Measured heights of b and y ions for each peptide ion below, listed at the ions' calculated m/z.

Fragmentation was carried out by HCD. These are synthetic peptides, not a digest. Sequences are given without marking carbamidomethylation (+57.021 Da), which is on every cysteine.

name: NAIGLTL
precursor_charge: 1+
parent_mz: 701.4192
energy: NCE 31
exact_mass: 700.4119
productMz: [186.087, 233.150, 299.171, 346.234, 356.193, 403.255, 469.277, 516.339, 570.325]
I: [71, 41, 83, 3, 100, 4, 16, 10, 9]
label: ["b2", "y2", "b3", "y3", "b4", "y4", "b5", "y5", "b6"]

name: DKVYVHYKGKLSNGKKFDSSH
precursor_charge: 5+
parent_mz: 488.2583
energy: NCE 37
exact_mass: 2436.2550
productMz: [156.077, 243.109, 244.129, 330.141, 343.198, 360.669, 369.512, 424.717, 445.168, 453.227, 506.261, 510.249, 511.611, 553.765, 565.965, 592.236, 605.329, 610.307, 611.652, 644.674, 674.354, 699.029, 702.865, 720.331, 766.913, 848.426, 905.448, 1106.522]
I: [100, 11, 9, 13, 9, 4, 2, 1, 13, 4, 7, 3, 1, 8, 2, 16, 4, 5, 9, 2, 2, 2, 6, 7, 4, 5, 2, 1]
label: ["y1", "y2", "b2", "y3", "b3", "y6^2", "y10^3", "y7^2", "y4", "y8^2", "b4", "y9^2", "y14^3", "y10^2", "y15^3", "y5", "b5", "y11^2", "y16^3", "y17^3", "y12^2", "y18^3", "y13^2", "y6", "y14^2", "y7", "y8", "y10"]

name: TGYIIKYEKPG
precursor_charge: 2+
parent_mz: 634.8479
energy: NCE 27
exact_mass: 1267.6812
productMz: [159.076, 173.092, 301.187, 322.140, 417.740, 430.230, 435.224, 474.282, 548.308, 548.805, 555.813, 584.324, 593.293, 597.332, 676.403, 721.388, 834.472, 839.466, 947.556, 968.509, 1096.604]
I: [4, 100, 9, 39, 1, 3, 23, 7, 11, 1, 12, 6, 10, 6, 3, 16, 14, 8, 6, 13, 18]
label: ["b2", "y2", "y3", "b3", "y7^2", "y4", "b4", "y8^2", "b5", "b9^2", "y9^2", "y10^2", "y5", "b10^2", "b6", "y6", "y7", "b7", "y8", "b8", "b9"]

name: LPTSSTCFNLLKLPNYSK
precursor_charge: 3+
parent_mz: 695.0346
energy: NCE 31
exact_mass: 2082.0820
productMz: [147.113, 199.108, 211.144, 234.145, 312.192, 397.208, 399.224, 425.245, 481.787, 511.251, 538.329, 595.351, 608.304, 668.885, 681.858, 721.388, 747.334, 748.900, 799.424, 842.940, 843.948, 849.483, 886.456, 894.403, 936.980, 962.567, 985.506, 1008.445, 1075.651, 1121.530, 1189.694, 1336.762, 1362.709]
I: [12, 25, 27, 23, 9, 11, 3, 7, 3, 2, 2, 2, 100, 7, 2, 55, 7, 13, 18, 26, 16, 53, 75, 2, 79, 26, 25, 15, 8, 9, 8, 3, 2]
label: ["y1", "y3^2", "b2", "y2", "b3", "y3", "b4", "y7^2", "y8^2", "y4", "y9^2", "y10^2", "y5", "y11^2", "b12^2", "y6", "b7", "y12^2", "y13^2", "y14^2", "b15^2", "y7", "y15^2", "b8", "y16^2", "y8", "y17^2", "b9", "y9", "b10", "y10", "y11", "b12"]

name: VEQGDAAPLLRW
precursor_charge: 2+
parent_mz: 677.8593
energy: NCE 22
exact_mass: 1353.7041
productMz: [205.097, 229.118, 357.177, 361.198, 414.198, 474.282, 529.225, 563.804, 575.814, 587.366, 600.262, 628.325, 671.299, 684.419, 755.456, 826.493, 881.436, 941.520, 994.520, 998.542, 1126.600, 1150.621]
I: [7, 19, 20, 15, 6, 5, 11, 67, 14, 3, 11, 11, 34, 100, 34, 21, 3, 13, 7, 45, 19, 4]
label: ["y1", "b2", "b3", "y2", "b4", "y3", "b5", "y10^2", "b11^2", "y4", "b6", "y11^2", "b7", "y5", "y6", "y7", "b9", "y8", "b10", "y9", "y10", "b11"]

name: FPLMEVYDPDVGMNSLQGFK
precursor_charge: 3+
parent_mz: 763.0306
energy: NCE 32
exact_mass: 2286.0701
productMz: [147.113, 245.128, 294.181, 351.203, 358.213, 479.261, 592.345, 618.296, 646.819, 679.377, 717.364, 793.420, 880.427, 924.461, 981.482, 995.454, 1080.551, 1195.578, 1207.534]
I: [29, 21, 12, 42, 11, 25, 16, 23, 10, 28, 45, 50, 20, 22, 100, 85, 16, 14, 51]
label: ["y1", "b2", "y2", "y3", "b3", "y4", "y5", "b5", "y12^2", "y6", "b6", "y7", "b7", "y8", "y9", "b8", "y10", "y11", "b10"]

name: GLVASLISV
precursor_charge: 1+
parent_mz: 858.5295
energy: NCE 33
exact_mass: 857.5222
productMz: [171.113, 205.118, 270.181, 318.202, 341.218, 428.250, 431.286, 541.334, 654.419]
I: [36, 17, 100, 9, 42, 61, 2, 38, 4]
label: ["b2", "y2", "b3", "y3", "b4", "b5", "y4", "b6", "b7"]

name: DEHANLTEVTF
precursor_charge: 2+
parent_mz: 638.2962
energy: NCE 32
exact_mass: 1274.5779
productMz: [166.086, 267.134, 382.136, 391.177, 453.173, 455.699, 555.757, 567.216, 680.300, 781.348, 910.390, 1009.458, 1110.506]
I: [100, 90, 23, 6, 31, 4, 10, 43, 52, 18, 87, 35, 5]
label: ["y1", "y2", "b3", "b7^2", "b4", "b8^2", "b10^2", "b5", "b6", "b7", "b8", "b9", "b10"]

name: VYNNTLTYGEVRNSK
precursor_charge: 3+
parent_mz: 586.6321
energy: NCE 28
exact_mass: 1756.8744
productMz: [147.113, 263.139, 377.182, 395.214, 476.746, 491.225, 504.289, 527.270, 583.812, 592.273, 603.357, 634.336, 691.357, 732.400, 748.379, 789.421, 829.910, 952.485, 1053.532, 1166.616, 1267.664]
I: [2, 16, 2, 1, 3, 1, 3, 10, 15, 2, 3, 15, 23, 2, 100, 10, 41, 9, 12, 4, 2]
label: ["y1", "b2", "b3", "y7^2", "y8^2", "b4", "y4", "y9^2", "y10^2", "b5", "y5", "y11^2", "y12^2", "y6", "y13^2", "y7", "y14^2", "y8", "y9", "y10", "y11"]

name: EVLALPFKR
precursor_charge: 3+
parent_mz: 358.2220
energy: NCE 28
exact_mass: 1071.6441
productMz: [175.119, 229.118, 274.171, 303.214, 330.713, 366.232, 422.774, 450.282, 547.335, 660.419, 731.456]
I: [10, 3, 76, 4, 23, 20, 23, 10, 100, 12, 10]
label: ["y1", "b2", "y4^2", "y2", "y5^2", "y6^2", "y7^2", "y3", "y4", "y5", "y6"]

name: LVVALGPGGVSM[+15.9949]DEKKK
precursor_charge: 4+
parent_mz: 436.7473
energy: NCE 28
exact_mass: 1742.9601
productMz: [147.113, 213.160, 266.676, 275.208, 312.228, 383.265, 397.873, 403.303, 416.880, 490.758, 496.349, 519.268, 532.345, 547.779, 553.371, 596.306, 624.816, 647.372, 681.358, 716.877, 794.408, 881.440, 1094.551]
I: [10, 26, 2, 5, 16, 26, 100, 4, 11, 5, 2, 17, 3, 68, 8, 30, 28, 3, 13, 9, 1, 6, 1]
label: ["y1", "b2", "y4^2", "y2", "b3", "b4", "y11^3", "y3", "y12^3", "y8^2", "b5", "y9^2", "y4", "y10^2", "b6", "y11^2", "y12^2", "y5", "y13^2", "y14^2", "y6", "y7", "y10"]

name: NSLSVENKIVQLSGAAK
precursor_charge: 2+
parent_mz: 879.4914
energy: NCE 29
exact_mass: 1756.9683
productMz: [147.113, 202.082, 218.150, 315.166, 346.208, 402.198, 433.241, 546.325, 674.383, 722.412, 744.352, 773.452, 778.954, 822.470, 886.536, 985.531, 1084.600, 1128.674, 1257.716, 1356.785, 1443.817]
I: [61, 49, 33, 35, 23, 29, 38, 20, 43, 60, 20, 57, 54, 27, 75, 43, 26, 56, 100, 25, 61]
label: ["y1", "b2", "y2", "b3", "y4", "b4", "y5", "y6", "y7", "y14^2", "b7", "y8", "y15^2", "y16^2", "y9", "b9", "b10", "y11", "y12", "y13", "y14"]